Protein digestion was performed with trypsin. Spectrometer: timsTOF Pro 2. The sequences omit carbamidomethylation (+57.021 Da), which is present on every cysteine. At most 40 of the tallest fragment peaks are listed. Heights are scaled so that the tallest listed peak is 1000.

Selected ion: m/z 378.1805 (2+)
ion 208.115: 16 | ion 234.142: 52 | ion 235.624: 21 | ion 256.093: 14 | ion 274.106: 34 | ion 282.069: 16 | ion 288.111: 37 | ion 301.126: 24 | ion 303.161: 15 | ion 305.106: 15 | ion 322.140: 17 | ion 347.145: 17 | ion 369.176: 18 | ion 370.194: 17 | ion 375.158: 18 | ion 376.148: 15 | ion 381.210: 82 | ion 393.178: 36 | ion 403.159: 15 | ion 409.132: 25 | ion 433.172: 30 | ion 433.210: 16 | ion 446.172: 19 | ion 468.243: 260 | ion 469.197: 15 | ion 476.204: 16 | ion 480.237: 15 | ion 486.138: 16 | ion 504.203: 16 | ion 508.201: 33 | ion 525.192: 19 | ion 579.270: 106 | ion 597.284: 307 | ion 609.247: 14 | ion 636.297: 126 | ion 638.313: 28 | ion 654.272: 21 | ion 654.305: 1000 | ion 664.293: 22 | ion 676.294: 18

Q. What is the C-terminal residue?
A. Residue: lysine (K).

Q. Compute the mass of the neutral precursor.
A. By the relation M = (m/z − 1.00728) × 2, M is 754.346 Da.

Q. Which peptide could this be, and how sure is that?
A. TGESFSK
P(correct): 0.99

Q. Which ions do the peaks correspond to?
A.
ion	m/z
y2	234.14
int. SFS	322.14
precursor-H2O^2+	369.18
y3	381.21
y4	468.24
b5-H2O	504.20
y5-H2O	579.27
y5	597.28
b6	609.25
y6-H2O	636.30
y6	654.31